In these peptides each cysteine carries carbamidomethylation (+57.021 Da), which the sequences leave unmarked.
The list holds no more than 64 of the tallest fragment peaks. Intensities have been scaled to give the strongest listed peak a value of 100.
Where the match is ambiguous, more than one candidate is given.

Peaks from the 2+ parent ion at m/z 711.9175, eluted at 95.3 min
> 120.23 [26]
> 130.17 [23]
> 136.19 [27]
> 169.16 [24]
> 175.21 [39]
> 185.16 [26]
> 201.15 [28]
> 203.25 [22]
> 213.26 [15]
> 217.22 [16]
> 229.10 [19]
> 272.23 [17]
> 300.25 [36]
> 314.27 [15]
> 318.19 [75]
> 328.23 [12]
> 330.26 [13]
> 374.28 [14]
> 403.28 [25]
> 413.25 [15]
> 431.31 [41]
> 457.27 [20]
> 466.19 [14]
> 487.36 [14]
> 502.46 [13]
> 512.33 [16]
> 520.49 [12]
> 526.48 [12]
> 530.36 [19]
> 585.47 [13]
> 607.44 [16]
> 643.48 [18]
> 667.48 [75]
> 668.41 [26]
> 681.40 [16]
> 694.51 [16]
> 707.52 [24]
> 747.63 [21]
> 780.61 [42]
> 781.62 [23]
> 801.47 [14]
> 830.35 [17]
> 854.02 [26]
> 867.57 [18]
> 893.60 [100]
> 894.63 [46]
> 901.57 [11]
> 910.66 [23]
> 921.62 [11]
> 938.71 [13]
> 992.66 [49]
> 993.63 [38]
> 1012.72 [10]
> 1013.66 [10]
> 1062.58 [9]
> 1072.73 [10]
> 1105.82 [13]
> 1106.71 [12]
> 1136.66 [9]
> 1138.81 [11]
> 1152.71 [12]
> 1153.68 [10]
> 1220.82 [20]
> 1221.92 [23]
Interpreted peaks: 893.60 = y7 | 667.48 = y5 | 318.19 = b3 | 992.66 = y8 | 894.63 = y7 isotope | 780.61 = y6 | 431.31 = b4 | 175.21 = a2 | 993.63 = y8 isotope | 300.25 = b3-H2O | 136.19 = imm Y | 668.41 = y5 isotope | 185.16 = b2-H2O | 120.23 = imm F | 403.28 = a4 | 130.17 = y1-NH3 | 781.62 = y6 isotope | 203.25 = b2 | 1220.82 = y10 | 457.27 = y3 | 530.36 = b5 | 643.48 = b6 | 512.33 = b5-H2O | 413.25 = b4-H2O | 1105.82 = y9 | 502.46 = a5 | 938.71 = a9
Candidates, best first: {"TTDLVIIPIYFK": "firm, 99%"}
Molecular formula: C70H111N13O18
Precursor mass error: +2.4 ppm
Explained intensity: 61%
Bonds covered: 7 of 11
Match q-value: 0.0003
Neutral mass: 1421.820 Da
Residues whose order the peaks leave open: P8-I9, Y10-K12

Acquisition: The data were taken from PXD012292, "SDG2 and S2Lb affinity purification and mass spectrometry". Taxonomy: Arabidopsis thaliana. Conditions of this sample: material: seedlings; time: 10 days old. The protease used was trypsin. Source instrument: Orbitrap Fusion. Fragment m/z values are accurate only to about 0.5.